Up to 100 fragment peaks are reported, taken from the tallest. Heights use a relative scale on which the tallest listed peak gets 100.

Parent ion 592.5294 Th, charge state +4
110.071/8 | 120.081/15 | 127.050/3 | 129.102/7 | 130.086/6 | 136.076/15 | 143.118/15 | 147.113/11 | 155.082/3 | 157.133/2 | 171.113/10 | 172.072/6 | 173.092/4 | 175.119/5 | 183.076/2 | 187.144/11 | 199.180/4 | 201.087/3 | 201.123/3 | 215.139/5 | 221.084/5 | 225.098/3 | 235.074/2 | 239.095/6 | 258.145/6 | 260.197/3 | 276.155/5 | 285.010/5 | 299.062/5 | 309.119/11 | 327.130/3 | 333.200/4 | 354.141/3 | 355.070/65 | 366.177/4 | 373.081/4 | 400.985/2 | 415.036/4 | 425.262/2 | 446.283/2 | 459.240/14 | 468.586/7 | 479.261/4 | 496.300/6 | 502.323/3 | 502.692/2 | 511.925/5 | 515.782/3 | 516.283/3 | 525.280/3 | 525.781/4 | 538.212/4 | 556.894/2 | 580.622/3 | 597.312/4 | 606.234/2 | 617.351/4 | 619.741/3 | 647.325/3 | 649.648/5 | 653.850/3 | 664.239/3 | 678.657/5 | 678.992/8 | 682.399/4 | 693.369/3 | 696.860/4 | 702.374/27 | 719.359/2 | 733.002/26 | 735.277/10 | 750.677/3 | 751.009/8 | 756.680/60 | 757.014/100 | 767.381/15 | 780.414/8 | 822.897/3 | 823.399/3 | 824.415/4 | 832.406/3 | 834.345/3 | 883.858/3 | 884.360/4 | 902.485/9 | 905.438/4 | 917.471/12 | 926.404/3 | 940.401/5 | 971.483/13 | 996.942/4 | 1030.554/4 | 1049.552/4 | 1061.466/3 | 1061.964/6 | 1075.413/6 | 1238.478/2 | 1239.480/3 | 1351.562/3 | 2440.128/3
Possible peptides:
  VAM(diox)SHFEPNEYIHYDLLEK (high)
PTMs: dioxidation on M3 | Bonds covered: 14 of 18 | Organism: Homo sapiens | Order not fixed by the main ion series: F6-E7, P8-E10
Fragment ions: 110.071: immonium H | 120.081: immonium F | 129.102: y1-H2O | 130.086: y1-NH3 | 136.076: immonium Y | 143.118: a2 | 147.113: y1 | 171.113: b2 | 258.145: y2-H2O | 276.155: y2 | 459.240: y7++ | 502.323: y4 | 511.925: y12+++ | 515.782: y8++ | 516.283: y8++ M+1 | 597.312: y9++ | 617.351: y5 | 649.648: y15+++ | 678.657: y16+++ | 678.992: y16+++ M+1 | 733.002: y17+++ | 756.680: y18+++ | 757.014: y18+++ M+1 | 767.381: y12++ | 780.414: y6 | 822.897: y13-H2O++ | 823.399: y13-H2O++ M+1 | 834.345: b7 | 905.438: y14++ | 917.471: y7 | 1030.554: y8

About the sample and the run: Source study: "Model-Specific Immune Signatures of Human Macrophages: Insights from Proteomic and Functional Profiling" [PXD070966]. The sample material stems from Homo sapiens. Sample conditions: material: PBMC-derived macrophages; treatment: IFN-gamma; dose: 10 ng/mL; time: 48 h; medium: RPMI-1640 with 5% human serum and M-CSF. Digestion of the proteins employed trypsin. Measured on Orbitrap Exploris 480 (HCD).